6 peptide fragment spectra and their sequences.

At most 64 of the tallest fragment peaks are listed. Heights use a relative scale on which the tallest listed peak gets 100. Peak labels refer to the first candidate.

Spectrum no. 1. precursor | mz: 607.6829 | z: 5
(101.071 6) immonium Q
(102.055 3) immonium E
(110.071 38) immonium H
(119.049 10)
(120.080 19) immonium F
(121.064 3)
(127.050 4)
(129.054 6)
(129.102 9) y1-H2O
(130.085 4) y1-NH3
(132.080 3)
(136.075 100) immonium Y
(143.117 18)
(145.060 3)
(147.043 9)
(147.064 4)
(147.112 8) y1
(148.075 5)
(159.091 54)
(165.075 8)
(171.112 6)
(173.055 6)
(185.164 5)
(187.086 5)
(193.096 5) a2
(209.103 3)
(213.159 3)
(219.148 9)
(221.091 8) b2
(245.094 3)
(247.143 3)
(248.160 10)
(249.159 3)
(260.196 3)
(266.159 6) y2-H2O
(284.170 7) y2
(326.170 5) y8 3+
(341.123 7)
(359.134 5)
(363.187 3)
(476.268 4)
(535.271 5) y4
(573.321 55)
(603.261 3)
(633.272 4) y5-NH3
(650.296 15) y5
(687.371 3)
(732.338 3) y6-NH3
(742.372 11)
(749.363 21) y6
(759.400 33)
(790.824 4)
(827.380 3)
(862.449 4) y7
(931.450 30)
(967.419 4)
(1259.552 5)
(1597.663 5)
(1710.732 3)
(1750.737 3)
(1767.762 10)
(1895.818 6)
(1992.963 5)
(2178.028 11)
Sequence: YGIENGHMETIHAFTNDQNLVDNHHK
Confidence in the match: fairly high

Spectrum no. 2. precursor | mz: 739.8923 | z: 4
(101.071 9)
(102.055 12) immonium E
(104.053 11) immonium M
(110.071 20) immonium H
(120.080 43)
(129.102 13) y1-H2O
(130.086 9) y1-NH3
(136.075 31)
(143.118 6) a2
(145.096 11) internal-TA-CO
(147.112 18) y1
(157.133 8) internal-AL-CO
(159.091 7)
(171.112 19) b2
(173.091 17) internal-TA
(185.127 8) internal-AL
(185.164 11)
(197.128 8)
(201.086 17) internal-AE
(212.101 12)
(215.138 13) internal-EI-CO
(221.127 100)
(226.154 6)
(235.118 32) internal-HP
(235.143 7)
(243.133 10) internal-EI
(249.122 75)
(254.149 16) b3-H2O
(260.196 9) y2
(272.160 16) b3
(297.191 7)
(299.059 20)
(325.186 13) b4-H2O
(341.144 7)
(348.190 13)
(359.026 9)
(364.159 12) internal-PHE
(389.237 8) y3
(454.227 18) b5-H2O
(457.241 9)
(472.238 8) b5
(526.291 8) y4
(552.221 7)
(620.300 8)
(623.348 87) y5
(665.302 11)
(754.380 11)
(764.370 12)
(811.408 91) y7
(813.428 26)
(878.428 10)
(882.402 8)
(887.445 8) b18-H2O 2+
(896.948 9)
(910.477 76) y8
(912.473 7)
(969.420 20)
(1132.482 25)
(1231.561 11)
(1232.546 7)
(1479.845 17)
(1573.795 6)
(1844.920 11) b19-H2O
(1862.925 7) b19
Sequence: LGTAEIESALVSHPSVAEAAIVGMPHELK
Confidence in the match: fairly high

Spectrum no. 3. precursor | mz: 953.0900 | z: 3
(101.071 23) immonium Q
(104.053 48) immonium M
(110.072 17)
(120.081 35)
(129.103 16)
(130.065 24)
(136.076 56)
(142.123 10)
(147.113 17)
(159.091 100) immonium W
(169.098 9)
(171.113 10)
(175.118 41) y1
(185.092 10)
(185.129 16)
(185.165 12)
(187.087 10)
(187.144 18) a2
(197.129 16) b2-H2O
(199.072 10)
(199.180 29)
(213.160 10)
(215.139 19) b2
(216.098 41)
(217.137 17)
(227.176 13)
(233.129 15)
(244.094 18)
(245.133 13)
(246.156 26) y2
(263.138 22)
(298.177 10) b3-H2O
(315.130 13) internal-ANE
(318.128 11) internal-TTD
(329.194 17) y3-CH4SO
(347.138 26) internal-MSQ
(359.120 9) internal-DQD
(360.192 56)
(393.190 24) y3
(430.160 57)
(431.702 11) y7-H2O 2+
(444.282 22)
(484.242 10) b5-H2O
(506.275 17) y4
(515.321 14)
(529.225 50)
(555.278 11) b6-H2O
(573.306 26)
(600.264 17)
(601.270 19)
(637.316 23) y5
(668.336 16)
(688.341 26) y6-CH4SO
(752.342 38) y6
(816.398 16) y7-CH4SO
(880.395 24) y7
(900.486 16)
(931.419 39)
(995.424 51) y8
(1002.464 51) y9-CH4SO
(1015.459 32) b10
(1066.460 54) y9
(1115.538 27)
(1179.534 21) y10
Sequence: LTTDAAQANEWMSQMLADQDMLM(ox)AR
Confidence in the match: high

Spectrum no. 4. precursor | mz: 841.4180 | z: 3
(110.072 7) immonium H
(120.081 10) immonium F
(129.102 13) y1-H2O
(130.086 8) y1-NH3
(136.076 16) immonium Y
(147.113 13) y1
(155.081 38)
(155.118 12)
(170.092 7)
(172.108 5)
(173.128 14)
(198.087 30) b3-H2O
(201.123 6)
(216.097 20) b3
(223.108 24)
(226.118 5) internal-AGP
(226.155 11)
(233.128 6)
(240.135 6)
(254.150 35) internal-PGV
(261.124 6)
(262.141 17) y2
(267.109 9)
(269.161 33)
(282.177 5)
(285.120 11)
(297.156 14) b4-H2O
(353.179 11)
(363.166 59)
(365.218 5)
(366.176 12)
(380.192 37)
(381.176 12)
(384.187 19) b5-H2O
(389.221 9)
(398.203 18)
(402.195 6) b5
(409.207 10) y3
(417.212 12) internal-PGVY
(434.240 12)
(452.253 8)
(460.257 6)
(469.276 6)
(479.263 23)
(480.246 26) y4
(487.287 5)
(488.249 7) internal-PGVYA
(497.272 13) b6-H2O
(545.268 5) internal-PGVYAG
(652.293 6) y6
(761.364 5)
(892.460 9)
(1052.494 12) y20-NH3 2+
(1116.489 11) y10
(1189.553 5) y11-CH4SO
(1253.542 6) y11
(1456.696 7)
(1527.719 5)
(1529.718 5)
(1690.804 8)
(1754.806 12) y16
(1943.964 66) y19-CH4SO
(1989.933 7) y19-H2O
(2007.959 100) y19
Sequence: GGTVSIPGVYAGPIHGFLM(ox)GDAFDK
Confidence in the match: fairly high

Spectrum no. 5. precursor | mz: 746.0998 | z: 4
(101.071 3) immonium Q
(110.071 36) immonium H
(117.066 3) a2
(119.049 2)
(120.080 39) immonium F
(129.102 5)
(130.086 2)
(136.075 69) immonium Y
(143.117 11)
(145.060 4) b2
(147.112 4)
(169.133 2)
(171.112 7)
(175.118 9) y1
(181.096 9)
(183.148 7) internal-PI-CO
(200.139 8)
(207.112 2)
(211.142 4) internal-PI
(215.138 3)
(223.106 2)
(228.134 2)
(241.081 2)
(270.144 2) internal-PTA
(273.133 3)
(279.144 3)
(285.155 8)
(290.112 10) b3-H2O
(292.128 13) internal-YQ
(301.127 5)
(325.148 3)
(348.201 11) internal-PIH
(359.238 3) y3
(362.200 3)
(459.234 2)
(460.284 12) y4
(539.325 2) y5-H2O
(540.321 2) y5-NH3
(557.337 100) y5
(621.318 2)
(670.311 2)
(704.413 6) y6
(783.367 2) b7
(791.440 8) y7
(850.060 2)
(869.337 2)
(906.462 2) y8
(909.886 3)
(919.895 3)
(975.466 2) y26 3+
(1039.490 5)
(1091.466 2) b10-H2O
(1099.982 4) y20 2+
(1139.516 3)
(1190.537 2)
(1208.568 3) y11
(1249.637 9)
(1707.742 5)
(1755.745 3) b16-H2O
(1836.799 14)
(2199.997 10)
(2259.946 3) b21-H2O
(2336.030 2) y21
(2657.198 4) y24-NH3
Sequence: GSYQPIHPNDDVNHAQSTNDSFPTAIR
Confidence in the match: fairly high

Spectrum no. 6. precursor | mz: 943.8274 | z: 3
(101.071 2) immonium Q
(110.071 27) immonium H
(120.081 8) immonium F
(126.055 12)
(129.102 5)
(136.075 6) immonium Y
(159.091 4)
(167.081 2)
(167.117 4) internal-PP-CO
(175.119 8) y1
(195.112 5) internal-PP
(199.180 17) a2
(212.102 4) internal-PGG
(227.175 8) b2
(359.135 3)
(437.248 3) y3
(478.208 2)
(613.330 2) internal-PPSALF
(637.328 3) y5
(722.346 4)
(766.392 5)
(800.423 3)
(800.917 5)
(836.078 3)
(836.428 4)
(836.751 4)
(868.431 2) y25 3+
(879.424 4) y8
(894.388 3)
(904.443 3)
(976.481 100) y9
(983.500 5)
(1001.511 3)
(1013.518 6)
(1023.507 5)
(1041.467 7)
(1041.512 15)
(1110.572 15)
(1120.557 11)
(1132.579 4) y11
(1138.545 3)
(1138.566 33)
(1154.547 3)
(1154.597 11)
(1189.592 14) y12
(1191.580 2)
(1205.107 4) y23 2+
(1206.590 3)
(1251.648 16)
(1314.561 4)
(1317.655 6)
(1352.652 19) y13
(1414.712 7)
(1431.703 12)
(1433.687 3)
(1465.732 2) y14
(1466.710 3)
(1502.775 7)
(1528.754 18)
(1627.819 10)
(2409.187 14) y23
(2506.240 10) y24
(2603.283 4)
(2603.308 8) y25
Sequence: LIPPPSALFGFSHLYGGVPGGQAEYVR
Confidence in the match: fairly high

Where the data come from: The peptides come from proteins digested with trypsin. Which instrument? Q Exactive. Where isotope peaks gave a fragment's charge, it was converted to its singly charged m/z.